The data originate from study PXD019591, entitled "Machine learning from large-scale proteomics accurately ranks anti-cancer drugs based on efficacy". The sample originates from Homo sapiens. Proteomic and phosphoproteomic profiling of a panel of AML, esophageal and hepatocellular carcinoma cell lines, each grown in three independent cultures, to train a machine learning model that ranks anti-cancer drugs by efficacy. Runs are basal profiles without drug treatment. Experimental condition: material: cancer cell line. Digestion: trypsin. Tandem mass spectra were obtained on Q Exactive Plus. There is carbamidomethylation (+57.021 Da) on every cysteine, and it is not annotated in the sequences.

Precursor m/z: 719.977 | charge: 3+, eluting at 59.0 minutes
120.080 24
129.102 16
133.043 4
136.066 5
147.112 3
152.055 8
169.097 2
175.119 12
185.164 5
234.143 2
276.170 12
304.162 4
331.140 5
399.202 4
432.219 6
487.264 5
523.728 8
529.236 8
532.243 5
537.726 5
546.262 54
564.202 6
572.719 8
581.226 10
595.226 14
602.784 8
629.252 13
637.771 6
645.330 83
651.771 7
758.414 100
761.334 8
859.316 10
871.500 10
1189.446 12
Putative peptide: KFS[+79.9663]AACNFS[+79.9663]NILVNQER (secure)
PTMs: phosphorylation on S3 and phosphorylation on S9; Elemental formula: C86H138N26O33P2S; Matched intensity: 76%; Backbone bonds with an ion: 9 of 16; Protein match: Endonuclease/exonuclease/phosphatase family domain-containing protein 1 (EEPD1, Q7L9B9); Residues: 23-39; Taxon: Homo sapiens; Neutral mass: 2156.909 Da; Order not shown by the fragments: K1-F2, S3-N7, F8-N10
Fragment annotation: 120.080 -> imm F, 133.043 -> imm C(cam), 175.119 -> y1, 276.170 -> b2, 304.162 -> y2, 432.219 -> y3, 487.264 -> b5-H3PO4, 529.236 -> y4-NH3, 546.262 -> y4, 595.226 -> b10-H3PO4++, 645.330 -> y5, 651.771 -> b11-H3PO4++, 758.414 -> y6, 761.334 -> b7-H3PO4, 859.316 -> b7, 871.500 -> y7, 1189.446 -> b10-H3PO4